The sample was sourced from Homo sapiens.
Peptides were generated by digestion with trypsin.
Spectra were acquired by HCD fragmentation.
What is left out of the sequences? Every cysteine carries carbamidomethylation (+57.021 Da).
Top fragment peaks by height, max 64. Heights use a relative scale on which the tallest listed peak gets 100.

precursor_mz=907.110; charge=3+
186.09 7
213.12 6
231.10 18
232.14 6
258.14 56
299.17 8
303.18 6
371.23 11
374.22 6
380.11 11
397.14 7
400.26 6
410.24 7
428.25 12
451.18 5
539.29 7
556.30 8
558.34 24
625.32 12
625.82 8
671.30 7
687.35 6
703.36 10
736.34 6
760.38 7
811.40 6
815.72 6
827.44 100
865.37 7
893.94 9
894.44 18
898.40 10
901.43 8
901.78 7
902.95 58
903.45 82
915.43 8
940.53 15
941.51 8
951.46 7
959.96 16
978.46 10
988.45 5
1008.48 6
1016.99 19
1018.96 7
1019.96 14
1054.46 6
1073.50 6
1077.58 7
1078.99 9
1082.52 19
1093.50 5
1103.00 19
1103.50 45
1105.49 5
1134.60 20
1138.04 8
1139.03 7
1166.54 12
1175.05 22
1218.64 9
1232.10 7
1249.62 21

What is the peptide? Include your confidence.
SGLLGQMNNPSTNGVN[Deamidated]GHLPGDALAAGR
Match probability: 99%

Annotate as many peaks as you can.
internal-GQ = 186.09, y2 = 232.14, b3 = 258.14, internal-LGQ = 299.17, y3 = 303.18, b4 = 371.23, y4 = 374.22, a5 = 400.26, b5-18 = 410.24, b5 = 428.25, y11(2+) = 539.29, b6 = 556.30, y6 = 558.34, y13(2+) = 625.32, b7 = 687.35, y15(2+) = 703.36, y16(2+) = 760.38, y9 = 827.44, y19-18(2+) = 893.94, y19-17(2+) = 894.44, b9-17 = 898.40, precursor-17(3+) = 901.43, y19(2+) = 902.95, y19(2+) 13C = 903.45, b9 = 915.43, y10 = 940.53, y20-17(2+) = 951.46, y20(2+) = 959.96, y21-17(2+) = 1008.48, y21(2+) = 1016.99, y22-18(2+) = 1073.50, y11 = 1077.58, y22(2+) = 1082.52, y12 = 1134.60, y23-17(2+) = 1138.04, y24-17(2+) = 1166.54, y24(2+) = 1175.05, y13 = 1249.62

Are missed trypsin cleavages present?
No.

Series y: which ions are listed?
y2, y3, y4, y6, y9, y10, y11, y12, y13, y15, y16, y19, y20, y21, y22 and y24.